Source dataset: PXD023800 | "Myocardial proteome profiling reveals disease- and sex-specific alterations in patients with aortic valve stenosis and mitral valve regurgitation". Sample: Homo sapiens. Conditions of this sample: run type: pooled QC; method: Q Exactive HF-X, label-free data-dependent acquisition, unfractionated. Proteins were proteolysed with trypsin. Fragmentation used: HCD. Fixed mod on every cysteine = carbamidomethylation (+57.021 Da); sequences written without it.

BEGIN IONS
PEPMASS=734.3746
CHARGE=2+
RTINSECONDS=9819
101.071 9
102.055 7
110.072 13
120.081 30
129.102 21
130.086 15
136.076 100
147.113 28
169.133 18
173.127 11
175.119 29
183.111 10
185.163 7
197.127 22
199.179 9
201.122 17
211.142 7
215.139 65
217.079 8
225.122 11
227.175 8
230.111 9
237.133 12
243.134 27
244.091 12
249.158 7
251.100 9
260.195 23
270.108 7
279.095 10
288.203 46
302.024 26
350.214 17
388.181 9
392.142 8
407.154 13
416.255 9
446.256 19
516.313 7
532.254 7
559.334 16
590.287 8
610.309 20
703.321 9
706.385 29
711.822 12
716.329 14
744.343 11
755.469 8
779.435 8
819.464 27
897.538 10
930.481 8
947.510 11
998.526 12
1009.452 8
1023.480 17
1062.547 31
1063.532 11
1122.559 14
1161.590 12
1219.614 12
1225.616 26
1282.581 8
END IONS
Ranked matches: {"ELYDQIM[Oxidation]LGEIK": "secure"}
PTMs: oxidation on M7; Error: +1.3 ppm; Explained intensity: 51%; Cleavages seen: 9 of 11; Protein: Long-chain fatty acid transport protein 6 (SLC27A6, Q9Y2P4); Species: Homo sapiens; Measured neutral mass: 1466.735 Da
Ion assignments: 136.076 immonium Y | 215.139 a2 | 1062.547 y9 | 706.385 y6 | 147.113 y1 | 819.464 y7 | 243.134 b2 | 1225.616 y10 | 260.195 y2 | 129.102 y1-H2O | 446.256 y4 | 559.334 y5 | 130.086 y1-NH3 | 407.154 int YDQ | 244.091 int DQ | 947.510 y8 | 225.122 b2-H2O | 744.343 b6-H2O | 279.095 int YD | 388.181 b3-H2O | 251.100 int YD-CO | 101.071 immonium Q | 930.481 y8-NH3 | 755.469 y7-CH4SO | 102.055 a1